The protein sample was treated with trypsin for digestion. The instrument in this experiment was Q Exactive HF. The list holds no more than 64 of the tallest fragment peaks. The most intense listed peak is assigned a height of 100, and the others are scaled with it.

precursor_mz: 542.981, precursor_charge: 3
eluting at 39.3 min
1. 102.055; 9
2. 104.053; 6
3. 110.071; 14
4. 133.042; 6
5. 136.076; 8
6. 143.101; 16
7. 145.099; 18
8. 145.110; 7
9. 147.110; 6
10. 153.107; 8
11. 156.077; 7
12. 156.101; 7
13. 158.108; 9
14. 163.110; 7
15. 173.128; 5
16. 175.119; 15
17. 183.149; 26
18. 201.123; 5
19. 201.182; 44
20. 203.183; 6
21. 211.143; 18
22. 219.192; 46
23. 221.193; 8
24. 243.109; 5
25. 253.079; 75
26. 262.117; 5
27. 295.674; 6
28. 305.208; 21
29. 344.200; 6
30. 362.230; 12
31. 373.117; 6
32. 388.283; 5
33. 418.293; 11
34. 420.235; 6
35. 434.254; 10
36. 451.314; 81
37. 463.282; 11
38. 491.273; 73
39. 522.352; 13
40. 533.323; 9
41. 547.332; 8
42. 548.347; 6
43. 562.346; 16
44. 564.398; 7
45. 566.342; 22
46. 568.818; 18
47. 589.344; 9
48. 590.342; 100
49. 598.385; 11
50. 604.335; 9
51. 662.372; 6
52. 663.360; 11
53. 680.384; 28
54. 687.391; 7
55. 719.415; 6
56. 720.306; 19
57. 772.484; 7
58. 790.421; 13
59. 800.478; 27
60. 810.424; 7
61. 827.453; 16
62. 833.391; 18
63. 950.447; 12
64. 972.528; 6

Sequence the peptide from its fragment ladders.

The precursor ion at m/z 542.981 carries charge 3+, so its neutral mass is 1625.921 Da.

Series: y; read from: C-terminus; start: water plus a proton (19.018):
y1 451.314: +432.296 = K(+304.21)
y2 566.342: +115.028 = D
y3 680.384: +114.042 = N
y4 827.453: +147.069 = F
Step from the final y ion to the whole peptide (MH+): 799.48 = a gap (residues unknown)

b series, read from the N-terminus, starting from a proton (1.007):
b1 362.230: +361.223 = G with the terminal +304.21
b2 491.273: +129.043 = E
b3 590.342: +99.069 = V
b4 687.391: +97.049 = P
b5 800.478: +113.087 = L/I

Peptide match (+304.21)-GEVPLFNDK(+304.21); calc. mass 1625.924 Da. Caveat: nothing in these steps tells L from I.

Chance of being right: 0.99
Identified fragments:
mz,ion
590.34,b3
451.31,y1
491.27,b2
680.38,y3
800.48,b5
566.34,y2
305.21,whole tag
827.45,y4
562.35,a3
362.23,b1
463.28,a2
663.36,y3-17
102.06,E immonium
687.39,b4
810.42,y4-17
772.48,a5
662.37,y3-18